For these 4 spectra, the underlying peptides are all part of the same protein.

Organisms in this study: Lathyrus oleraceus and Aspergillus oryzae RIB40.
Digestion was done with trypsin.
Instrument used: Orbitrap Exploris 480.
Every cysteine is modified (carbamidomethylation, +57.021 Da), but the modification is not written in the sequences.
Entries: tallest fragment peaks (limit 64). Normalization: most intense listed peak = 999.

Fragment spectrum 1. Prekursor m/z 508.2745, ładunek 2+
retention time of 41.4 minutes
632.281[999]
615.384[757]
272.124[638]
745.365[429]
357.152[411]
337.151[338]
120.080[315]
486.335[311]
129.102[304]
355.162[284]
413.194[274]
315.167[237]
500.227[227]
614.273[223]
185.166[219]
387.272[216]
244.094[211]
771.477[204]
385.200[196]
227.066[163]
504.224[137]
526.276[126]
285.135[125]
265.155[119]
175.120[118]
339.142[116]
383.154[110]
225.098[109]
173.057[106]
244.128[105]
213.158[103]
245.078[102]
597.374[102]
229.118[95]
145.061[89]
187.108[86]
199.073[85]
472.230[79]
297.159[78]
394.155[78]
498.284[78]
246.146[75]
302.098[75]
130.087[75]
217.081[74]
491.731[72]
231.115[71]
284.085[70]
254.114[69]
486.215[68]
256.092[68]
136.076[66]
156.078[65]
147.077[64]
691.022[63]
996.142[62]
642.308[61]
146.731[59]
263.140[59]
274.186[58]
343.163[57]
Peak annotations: 175.120 = y1, 217.081 = a2, 227.066 = b2-H2O, 245.078 = b2, 272.124 = internal-DGV, 274.186 = y2, 284.085 = b3-H2O, 302.098 = b3, 383.154 = b4-H2O, 387.272 = y3, 486.335 = y4, 597.374 = y5-H2O, 615.384 = y5, 771.477 = y7
ID: EDGVEVIVR, 0.99

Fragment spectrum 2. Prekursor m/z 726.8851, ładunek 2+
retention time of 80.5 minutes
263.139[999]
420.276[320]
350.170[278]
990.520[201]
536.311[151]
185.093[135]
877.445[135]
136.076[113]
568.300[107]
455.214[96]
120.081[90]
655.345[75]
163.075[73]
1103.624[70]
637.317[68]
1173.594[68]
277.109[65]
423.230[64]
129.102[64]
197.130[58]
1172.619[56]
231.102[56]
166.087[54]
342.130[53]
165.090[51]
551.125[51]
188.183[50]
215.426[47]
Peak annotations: 120.081 = Imm-F, 166.087 = y1, 185.093 = internal-SP, 197.130 = internal-PV, 263.139 = y2, 342.130 = internal-PED, 350.170 = y3, 455.214 = internal-PEDL, 536.311 = b5, 568.300 = internal-PEDLI, 877.445 = b8, 990.520 = b9, 1172.619 = b11-H2O
ID: IPEPVPEDLISPF, 0.99

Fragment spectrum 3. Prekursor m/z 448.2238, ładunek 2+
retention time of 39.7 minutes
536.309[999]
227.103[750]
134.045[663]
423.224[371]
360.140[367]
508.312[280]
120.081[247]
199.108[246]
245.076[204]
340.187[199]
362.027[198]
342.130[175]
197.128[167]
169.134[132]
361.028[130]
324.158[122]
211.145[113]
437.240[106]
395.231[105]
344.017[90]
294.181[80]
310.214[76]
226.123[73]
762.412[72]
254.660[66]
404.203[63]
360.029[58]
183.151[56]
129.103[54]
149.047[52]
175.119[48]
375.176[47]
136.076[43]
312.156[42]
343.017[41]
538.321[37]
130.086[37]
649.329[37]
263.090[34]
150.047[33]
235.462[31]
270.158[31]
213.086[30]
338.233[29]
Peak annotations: 134.045 = y1, 169.134 = internal-PV-CO, 183.151 = a2, 197.128 = internal-PV, 199.108 = internal-PE-CO, 211.145 = b2, 227.103 = internal-PE, 245.076 = y2-H2O, 263.090 = y2, 294.181 = internal-PVP, 324.158 = internal-PEP, 340.187 = b3, 342.130 = y3-H2O, 360.140 = y3, 423.224 = internal-PEPV, 437.240 = b4, 508.312 = a5, 536.309 = b5, 762.412 = b7
ID: IPEPVPED, 0.99

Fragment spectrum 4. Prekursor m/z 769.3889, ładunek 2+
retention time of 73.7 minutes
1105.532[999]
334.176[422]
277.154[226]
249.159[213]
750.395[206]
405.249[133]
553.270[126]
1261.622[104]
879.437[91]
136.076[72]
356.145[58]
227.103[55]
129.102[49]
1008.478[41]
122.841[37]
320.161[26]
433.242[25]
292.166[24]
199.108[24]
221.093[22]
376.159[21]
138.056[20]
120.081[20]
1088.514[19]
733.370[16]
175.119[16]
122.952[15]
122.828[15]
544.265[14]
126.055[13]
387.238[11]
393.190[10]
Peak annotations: 120.081 = Imm-F, 136.076 = Imm-Y, 175.119 = y1, 199.108 = internal-PE-CO, 221.093 = internal-YG, 227.103 = internal-PE, 249.159 = a2, 277.154 = b2, 320.161 = internal-YGV, 334.176 = b3, 356.145 = internal-PEE, 376.159 = y2-NH3, 393.190 = y2, 405.249 = a4, 433.242 = b4, 544.265 = y8-H2O 2+, 553.270 = y8 2+, 733.370 = y5-NH3, 750.395 = y5, 879.437 = y6, 1008.478 = y7, 1088.514 = y8-NH3, 1105.532 = y8, 1261.622 = y10
ID: LYGVPEEPFIW[Dioxidation]R, 0.90

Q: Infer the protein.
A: Beta-cyclopiazonate dehydrogenase (cpaO, Q2UG11, Aspergillus oryzae).

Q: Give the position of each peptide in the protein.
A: IPEPVPED (158-165), IPEPVPEDLISPF (158-170), EDGVEVIVR (253-261), LYGVPEEPFIWR (331-342).

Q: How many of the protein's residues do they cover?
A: Of 455 residues, they cover 34 (7%).